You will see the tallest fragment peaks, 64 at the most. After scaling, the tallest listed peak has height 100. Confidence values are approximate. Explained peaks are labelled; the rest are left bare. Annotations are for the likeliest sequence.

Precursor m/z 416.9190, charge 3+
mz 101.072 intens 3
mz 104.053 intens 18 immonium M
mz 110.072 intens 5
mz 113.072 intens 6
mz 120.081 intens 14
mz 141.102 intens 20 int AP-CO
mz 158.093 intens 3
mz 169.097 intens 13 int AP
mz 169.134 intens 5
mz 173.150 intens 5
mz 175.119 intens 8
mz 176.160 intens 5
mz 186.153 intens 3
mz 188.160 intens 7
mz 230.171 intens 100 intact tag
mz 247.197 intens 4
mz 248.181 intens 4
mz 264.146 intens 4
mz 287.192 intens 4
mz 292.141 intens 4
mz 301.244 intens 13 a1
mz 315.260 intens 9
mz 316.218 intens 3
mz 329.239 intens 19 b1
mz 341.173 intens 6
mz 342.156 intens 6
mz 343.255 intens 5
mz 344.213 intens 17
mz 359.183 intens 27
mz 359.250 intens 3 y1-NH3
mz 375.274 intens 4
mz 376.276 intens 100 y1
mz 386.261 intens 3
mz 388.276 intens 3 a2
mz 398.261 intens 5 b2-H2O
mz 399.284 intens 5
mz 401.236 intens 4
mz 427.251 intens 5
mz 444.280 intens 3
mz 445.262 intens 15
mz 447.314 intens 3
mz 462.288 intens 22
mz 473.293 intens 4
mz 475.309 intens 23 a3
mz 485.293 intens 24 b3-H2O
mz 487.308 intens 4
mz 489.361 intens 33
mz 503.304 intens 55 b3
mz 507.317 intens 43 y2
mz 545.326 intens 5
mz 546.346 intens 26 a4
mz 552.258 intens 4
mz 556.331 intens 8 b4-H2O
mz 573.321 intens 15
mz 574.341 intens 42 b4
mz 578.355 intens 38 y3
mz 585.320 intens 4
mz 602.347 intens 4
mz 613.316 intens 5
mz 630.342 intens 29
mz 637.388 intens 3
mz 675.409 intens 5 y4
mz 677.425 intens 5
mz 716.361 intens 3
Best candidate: [TMT6plex]-VSSAPAMK[TMT6plex]
Chance of being right: 0.99
Calculated monoisotopic mass: 1247.7313 Da; Precursor mass error: +3.1 ppm; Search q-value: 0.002; Organism: Mus musculus; Order not fixed by the main ion series: none

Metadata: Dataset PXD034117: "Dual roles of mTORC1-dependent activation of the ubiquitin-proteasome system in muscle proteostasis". The biological source of the sample is Mus musculus. Sample details: material: skeletal muscle. Digestion: trypsin. Note that the instrument was Q Exactive HF.